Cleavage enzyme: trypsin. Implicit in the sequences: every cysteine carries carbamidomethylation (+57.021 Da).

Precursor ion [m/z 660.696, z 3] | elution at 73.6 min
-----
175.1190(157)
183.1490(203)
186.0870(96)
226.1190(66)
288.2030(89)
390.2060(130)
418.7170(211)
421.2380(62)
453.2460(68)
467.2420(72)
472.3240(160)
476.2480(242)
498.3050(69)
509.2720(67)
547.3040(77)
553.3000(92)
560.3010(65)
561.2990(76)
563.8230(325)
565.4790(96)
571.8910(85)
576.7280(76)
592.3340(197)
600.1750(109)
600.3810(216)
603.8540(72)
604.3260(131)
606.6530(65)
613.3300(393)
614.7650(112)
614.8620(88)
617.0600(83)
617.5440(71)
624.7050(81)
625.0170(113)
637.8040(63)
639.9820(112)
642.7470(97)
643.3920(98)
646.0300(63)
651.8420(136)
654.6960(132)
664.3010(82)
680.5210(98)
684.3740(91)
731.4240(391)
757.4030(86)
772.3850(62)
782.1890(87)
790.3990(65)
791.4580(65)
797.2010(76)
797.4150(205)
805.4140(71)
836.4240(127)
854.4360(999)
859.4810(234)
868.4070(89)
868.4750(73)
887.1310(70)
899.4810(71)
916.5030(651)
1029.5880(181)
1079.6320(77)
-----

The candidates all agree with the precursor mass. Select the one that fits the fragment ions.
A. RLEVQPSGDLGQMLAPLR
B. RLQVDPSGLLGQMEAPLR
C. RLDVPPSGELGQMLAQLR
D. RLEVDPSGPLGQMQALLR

D: RLEVDPSGPLGQMQALLR. Matched fragment ions of the b and y series: 3 for A, 3 for B, 10 for C and 18 for D.

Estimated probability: 0.99
Peak identities: b(8) (854.4360); y(8) (916.5030); b(5) (613.3300); y(6) (731.4240); y(10)^2+ (563.8230); b(9)^2+ (476.2480); y(7) (859.4810); y(5) (600.3810); b(8)-18^2+ (418.7170); b(7) (797.4150); y(11)^2+ (592.3340); y(9) (1029.5880); y(4) (472.3240); y(1) (175.1190); p-18^3+ (654.6960); b(7)-18^2+ (390.2060); b(8)-18 (836.4240); internal GQ (186.0870); y(13)^2+ (684.3740); y(2) (288.2030); b(11)^2+ (561.2990); b(9)-18^2+ (467.2420); y(8)-17 (899.4810); b(4) (498.3050); internal PSGPLG (509.2720); b(15)^2+ (790.3990)